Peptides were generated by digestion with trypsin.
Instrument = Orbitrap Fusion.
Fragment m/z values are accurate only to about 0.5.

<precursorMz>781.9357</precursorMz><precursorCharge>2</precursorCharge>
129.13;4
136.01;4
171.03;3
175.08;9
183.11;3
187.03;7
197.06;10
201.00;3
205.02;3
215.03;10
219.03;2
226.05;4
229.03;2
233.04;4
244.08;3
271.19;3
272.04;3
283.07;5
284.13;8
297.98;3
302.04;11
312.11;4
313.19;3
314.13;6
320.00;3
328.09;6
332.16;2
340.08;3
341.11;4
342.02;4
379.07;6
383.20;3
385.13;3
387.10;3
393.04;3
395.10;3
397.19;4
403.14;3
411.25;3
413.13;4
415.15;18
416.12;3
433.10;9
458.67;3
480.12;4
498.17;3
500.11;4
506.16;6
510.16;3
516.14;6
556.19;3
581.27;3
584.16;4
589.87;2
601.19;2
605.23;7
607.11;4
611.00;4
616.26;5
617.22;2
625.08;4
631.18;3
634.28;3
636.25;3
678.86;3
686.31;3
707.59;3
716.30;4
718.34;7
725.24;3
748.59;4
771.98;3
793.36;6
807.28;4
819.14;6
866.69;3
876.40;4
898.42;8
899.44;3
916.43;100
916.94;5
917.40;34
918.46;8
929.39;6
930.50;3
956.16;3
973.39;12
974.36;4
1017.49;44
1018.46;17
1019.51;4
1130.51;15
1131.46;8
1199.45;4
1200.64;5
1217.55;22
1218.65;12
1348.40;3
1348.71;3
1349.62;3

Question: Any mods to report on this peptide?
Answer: Nope.

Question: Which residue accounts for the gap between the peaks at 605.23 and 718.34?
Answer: For a gap of 113.11, the match is leucine or isoleucine (L/I), with residue mass 113.08.

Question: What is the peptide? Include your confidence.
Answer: {"LTMSLTPTLVSMLR": "99%"}

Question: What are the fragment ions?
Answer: {"175.08": "y1", "187.03": "a2", "197.06": "b2-H2O", "215.03": "b2", "328.09": "b3-H2O", "415.15": "b4-H2O", "433.10": "b4", "506.16": "y4", "605.23": "y5", "718.34": "y6", "898.42": "y8-H2O", "916.43": "y8", "1017.49": "y9", "1018.46": "y9 M+1", "1130.51": "y10", "1131.46": "y10 M+1", "1200.64": "y11-NH3", "1217.55": "y11", "1218.65": "y11 M+1", "1348.71": "y12"}

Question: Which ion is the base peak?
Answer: It is y8 at m/z 916.43: the last 8 residues (PTLVSMLR), charge 1+.